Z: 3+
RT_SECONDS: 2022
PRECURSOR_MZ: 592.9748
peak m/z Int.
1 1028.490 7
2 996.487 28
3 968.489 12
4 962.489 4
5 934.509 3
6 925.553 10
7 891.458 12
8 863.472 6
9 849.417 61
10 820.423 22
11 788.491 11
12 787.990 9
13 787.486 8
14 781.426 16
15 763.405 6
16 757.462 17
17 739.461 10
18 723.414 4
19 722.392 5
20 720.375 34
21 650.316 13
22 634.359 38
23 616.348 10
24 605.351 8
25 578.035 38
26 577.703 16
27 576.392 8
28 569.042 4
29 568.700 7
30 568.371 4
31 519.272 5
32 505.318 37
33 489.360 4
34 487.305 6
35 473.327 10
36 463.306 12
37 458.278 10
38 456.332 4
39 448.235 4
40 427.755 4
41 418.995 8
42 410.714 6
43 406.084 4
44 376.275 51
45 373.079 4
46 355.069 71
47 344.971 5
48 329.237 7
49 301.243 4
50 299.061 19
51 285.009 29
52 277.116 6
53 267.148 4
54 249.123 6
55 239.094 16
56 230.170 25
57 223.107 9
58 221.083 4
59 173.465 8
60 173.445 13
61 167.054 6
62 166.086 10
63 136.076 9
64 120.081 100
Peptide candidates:
#1 [TMT6plex]-VEFDEFFEEK[TMT6plex] [very strong]
Mods: a TMT 6/10/11-plex tag on the N-terminus and a TMT 6/10/11-plex tag on K10
Chemical formula: C78[13C]8H123N13[15N]2O25
Precursor mass error: +0.1 ppm
Bonds covered: 9 of 9
Assigned peaks: 376.275 = y1, 505.318 = y2, 634.359 = y3, 781.426 = y4, 329.237 = b1, 458.278 = b2, 605.351 = b3, 720.375 = b4, 849.417 = b5, 996.487 = b6, 487.305 = y2-H2O, 616.348 = y3-H2O, 301.243 = a1, 968.489 = a6, 249.123 = EF-CO internal, 277.116 = EF internal, 120.081 = F immonium, 230.170 = cleaved tag

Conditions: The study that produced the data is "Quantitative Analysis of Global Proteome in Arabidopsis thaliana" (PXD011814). The sample material stems from Arabidopsis thaliana. Recorded for this sample: material: seedling. Protease: trypsin. Spectra from Q Exactive, fragmentation method HCD.